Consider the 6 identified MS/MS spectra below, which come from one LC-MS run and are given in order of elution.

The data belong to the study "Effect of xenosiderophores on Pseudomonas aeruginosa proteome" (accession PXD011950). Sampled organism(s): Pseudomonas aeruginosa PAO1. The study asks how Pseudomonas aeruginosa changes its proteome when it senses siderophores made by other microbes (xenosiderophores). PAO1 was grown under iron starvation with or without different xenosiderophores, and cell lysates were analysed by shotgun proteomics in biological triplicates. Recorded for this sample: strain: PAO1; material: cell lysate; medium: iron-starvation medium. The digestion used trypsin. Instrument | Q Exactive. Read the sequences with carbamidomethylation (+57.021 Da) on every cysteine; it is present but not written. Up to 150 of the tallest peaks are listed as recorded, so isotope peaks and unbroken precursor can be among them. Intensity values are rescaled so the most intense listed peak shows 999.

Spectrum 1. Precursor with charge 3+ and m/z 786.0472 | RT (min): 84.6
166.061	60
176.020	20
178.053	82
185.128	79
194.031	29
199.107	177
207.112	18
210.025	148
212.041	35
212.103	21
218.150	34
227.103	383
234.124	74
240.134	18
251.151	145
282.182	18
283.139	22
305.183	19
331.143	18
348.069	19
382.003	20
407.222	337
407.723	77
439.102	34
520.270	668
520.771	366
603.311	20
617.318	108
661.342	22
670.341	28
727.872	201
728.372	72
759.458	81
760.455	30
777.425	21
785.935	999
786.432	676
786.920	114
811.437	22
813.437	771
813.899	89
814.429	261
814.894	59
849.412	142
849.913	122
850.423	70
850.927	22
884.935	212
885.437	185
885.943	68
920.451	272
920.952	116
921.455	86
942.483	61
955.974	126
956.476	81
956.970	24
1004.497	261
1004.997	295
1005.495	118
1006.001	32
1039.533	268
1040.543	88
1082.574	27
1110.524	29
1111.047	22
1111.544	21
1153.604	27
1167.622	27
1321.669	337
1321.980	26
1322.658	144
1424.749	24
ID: FSNPAAAAGDMRPGMAPAAAAAPSR - 0.90
Theoretical neutral mass: 2355.1212 Da | Precursor neutral mass: 2355.120 Da
Labelled peaks:
811.437 y9+
727.872 y15++
813.899 y17++ +GD
849.412 y18++ +A
884.935 y19++ +A
920.451 y20++ +A
955.974 y21++ +A
1004.497 y22++ +P
331.143 b3-H2O+
207.112 a2+
240.134 int(PAA)
283.139 int(NPA)
728.372 y15++ isotope
849.913 y18++ isotope
885.437 y19++ isotope
885.943 y19++ 2nd isotope
920.952 y20++ isotope
921.455 y20++ 2nd isotope
956.476 y21++ isotope
956.970 y21++ 2nd isotope
1004.997 y22++ isotope
1005.495 y22++ 2nd isotope
1006.001 y22++ 3rd isotope

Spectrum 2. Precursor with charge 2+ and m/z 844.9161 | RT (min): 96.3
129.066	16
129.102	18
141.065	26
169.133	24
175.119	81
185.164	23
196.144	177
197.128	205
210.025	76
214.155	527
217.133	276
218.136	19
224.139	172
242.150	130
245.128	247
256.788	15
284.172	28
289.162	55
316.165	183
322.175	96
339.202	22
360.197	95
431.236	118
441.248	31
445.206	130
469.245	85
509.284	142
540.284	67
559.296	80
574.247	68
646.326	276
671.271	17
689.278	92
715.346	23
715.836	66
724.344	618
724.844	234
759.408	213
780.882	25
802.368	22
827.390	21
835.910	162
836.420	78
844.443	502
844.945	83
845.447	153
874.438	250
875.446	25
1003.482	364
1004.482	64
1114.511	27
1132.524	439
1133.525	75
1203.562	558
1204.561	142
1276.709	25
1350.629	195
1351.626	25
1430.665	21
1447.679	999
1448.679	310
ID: QLPFAEEDLSQAANR - 0.99
Theoretical neutral mass: 1687.8166 Da | Precursor neutral mass: 1687.818 Da
Labelled peaks:
175.119 y1+ +R
289.162 y2+ +N
360.197 y3+ +A
431.236 y4+ +A
559.296 y5+ +Q
646.326 y6+ +S
759.408 y7+ +L
874.438 y8+ +D
1003.482 y9+ +E
1132.524 y10+ +E
1203.562 y11+ +A
1350.629 y12+ +F
1447.679 y13+ +P
724.344 y13++
780.882 y14++ +L
242.150 b2+ +QL
339.202 b3+ +P
1114.511 y10-H2O+
1430.665 y13-NH3+
715.836 y13-NH3++
224.139 b2-H2O+
322.175 b3-NH3+
469.245 b4-NH3+
540.284 b5-NH3+
214.155 a2+
835.910 prec-H2O++
217.133 int(PF-CO)
245.128 int(PF)
316.165 int(PFA)
445.206 int(PFAE)
574.247 int(PFAEE)
689.278 int(PFAEED)
218.136 int(PF-CO) isotope
724.844 y13++ isotope
875.446 y8+ isotope
1004.482 y9+ isotope
1133.525 y10+ isotope
1204.561 y11+ isotope
1351.626 y12+ isotope
1448.679 y13+ isotope

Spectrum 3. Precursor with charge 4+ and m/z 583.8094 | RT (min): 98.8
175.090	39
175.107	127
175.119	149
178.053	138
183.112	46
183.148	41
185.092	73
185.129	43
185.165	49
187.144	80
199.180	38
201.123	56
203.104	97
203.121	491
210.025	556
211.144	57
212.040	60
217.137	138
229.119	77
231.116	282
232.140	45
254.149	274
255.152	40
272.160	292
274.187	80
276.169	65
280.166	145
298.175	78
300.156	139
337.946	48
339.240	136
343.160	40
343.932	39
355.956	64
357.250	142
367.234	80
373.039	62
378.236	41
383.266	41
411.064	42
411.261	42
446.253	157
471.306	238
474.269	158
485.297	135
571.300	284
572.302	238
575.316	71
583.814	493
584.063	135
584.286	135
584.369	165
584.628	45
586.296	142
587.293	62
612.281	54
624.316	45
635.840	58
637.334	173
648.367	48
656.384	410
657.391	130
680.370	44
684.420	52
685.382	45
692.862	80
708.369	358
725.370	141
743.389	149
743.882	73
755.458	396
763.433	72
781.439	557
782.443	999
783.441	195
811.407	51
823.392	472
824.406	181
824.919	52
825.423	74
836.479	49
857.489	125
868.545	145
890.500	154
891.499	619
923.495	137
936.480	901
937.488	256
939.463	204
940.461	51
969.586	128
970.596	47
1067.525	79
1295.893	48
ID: TTPSIIAYTNDGETLVGQPAKR - 0.99
Theoretical neutral mass: 2331.2070 Da | Precursor neutral mass: 2331.208 Da
Labelled peaks:
175.119 y1+ +R
471.306 y4+ +PAK
656.384 y6+ +GQ
755.458 y7+ +V
378.236 y7++
868.545 y8+ +L
969.586 y9+ +T
485.297 y9++
635.840 y12++ +DGE
692.862 y13++ +N
743.389 y14++ +T
824.919 y15++ +Y
203.104 b2+ +TT
300.156 b3+ +P
185.092 b2-H2O+
175.107 a2+
272.160 a3+
583.814 prec++++
280.166 int(PSI-H2O)
298.175 int(PSI)
411.261 int(PSII)
584.063 prec++++ isotope
657.391 y6+ isotope
825.423 y15++ isotope
970.596 y9+ isotope
Probable second peptide in the scan: VMLDAYLEGR, charge 2, m/z 583.80; its peaks: b2+ 231.116, y2+ 232.140, y4+ 474.269, y5+ 637.334, y6+ 708.369, y7+ 823.392, y8+ 936.480, y9+ 1067.525

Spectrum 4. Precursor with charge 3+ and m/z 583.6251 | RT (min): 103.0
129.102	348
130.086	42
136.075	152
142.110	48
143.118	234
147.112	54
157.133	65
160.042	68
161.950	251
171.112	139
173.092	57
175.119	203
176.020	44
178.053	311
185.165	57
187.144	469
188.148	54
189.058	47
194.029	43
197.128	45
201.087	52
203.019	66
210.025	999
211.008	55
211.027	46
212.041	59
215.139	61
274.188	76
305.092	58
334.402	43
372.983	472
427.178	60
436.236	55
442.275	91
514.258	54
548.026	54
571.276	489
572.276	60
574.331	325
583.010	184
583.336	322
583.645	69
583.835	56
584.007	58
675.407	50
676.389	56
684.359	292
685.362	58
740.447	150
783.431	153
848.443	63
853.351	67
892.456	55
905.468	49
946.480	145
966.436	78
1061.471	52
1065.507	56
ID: CGSYGAKEIVIGMAHR - 0.90
Theoretical neutral mass: 1747.8498 Da | Precursor neutral mass: 1747.853 Da
Labelled peaks:
175.119 y1+ +R
514.258 y4+ +MAH
571.276 y5+ +G
684.359 y6+ +I
783.431 y7+ +V
305.092 b3+ +CGS
853.351 b8+
427.178 b8++
966.436 b9+ +I
1065.507 b10+ +V
136.075 imm Y
572.276 y5+ isotope
685.362 y6+ isotope

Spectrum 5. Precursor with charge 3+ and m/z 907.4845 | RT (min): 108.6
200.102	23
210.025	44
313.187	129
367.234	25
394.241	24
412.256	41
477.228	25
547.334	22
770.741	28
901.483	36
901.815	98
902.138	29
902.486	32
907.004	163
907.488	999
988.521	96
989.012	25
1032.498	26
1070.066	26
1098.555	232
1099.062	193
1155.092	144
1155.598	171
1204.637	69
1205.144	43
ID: QALVIGYGDVGKGSSQSLRQEGMIVK - 0.90
Theoretical neutral mass: 2719.4327 Da | Precursor neutral mass: 2719.432 Da
Labelled peaks:
547.334 y5+
988.521 y19++
1070.066 y20++ +Y
1098.555 y21++ +G
1155.092 y22++ +I
1204.637 y23++ +V
200.102 b2+ +QA
313.187 b3+ +L
412.256 b4+ +V
394.241 b4-H2O+
901.483 prec-H2O+++
901.815 prec-NH3+++
907.488 prec+++
1099.062 y21++ isotope
1155.598 y22++ isotope
1205.144 y23++ isotope

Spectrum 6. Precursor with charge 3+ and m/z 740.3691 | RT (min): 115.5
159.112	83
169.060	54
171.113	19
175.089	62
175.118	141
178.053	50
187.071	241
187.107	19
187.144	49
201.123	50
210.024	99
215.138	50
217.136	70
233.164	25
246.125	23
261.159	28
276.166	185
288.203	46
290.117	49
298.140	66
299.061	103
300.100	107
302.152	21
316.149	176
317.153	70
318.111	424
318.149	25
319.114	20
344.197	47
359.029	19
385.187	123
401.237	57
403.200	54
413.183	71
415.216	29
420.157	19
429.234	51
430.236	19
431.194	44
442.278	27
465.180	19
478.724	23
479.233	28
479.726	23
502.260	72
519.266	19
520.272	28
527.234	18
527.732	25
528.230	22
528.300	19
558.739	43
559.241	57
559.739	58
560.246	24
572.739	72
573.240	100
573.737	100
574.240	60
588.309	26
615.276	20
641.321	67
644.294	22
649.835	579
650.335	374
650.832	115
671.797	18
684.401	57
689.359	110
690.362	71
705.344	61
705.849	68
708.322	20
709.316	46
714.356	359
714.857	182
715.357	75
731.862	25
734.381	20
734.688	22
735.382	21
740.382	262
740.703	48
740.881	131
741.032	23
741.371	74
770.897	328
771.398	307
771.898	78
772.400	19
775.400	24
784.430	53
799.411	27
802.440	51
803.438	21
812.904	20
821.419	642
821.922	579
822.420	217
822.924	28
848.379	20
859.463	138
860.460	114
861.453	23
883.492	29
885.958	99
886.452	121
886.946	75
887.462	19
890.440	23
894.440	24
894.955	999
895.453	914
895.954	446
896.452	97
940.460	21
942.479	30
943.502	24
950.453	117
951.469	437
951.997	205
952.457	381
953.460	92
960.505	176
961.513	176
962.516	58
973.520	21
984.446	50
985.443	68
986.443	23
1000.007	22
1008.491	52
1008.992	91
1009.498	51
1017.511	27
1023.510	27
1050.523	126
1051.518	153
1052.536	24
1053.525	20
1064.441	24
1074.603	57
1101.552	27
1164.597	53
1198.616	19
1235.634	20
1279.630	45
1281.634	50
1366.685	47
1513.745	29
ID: EGMIFTIEPMINQGRPETR - 0.99
Theoretical neutral mass: 2218.0875 Da | Precursor neutral mass: 2218.085 Da
Labelled peaks:
175.118 y1+ +R
276.166 y2+ +T
502.260 y4+ +PE
649.835 y11++
714.356 y12++ +E
770.897 y13++ +I
821.419 y14++ +T
894.955 y15++ +F
187.071 b2+ +EG
318.111 b3+ +M
431.194 b4+ +I
940.460 y8-NH3+
1281.634 y11-NH3+
641.321 y11-NH3++
705.344 y12-H2O++
812.904 y14-NH3++
169.060 b2-H2O+
300.100 b3-H2O+
413.183 b4-H2O+
290.117 a3+
403.200 a4+
734.688 prec-NH3+++
187.144 int(TI-CO)
215.138 int(TI)
233.164 int(IF-CO)
261.159 int(IF)
302.152 int(GMI)
319.114 b3+ isotope
650.335 y11++ isotope
650.832 y11++ 2nd isotope
705.849 y12-H2O++ isotope
714.857 y12++ isotope
715.357 y12++ 2nd isotope
771.398 y13++ isotope
771.898 y13++ 2nd isotope
772.400 y13++ 3rd isotope
821.922 y14++ isotope
822.420 y14++ 2nd isotope
822.924 y14++ 3rd isotope
895.453 y15++ isotope
895.954 y15++ 2nd isotope
896.452 y15++ 3rd isotope
Probable second peptide in the scan: AMDMLREHCITGITANVER, charge 3, m/z 739.69; its peaks: y5+ 588.309, y6+ 689.359, y7+ 802.440, y8+ 859.463, y9+ 960.505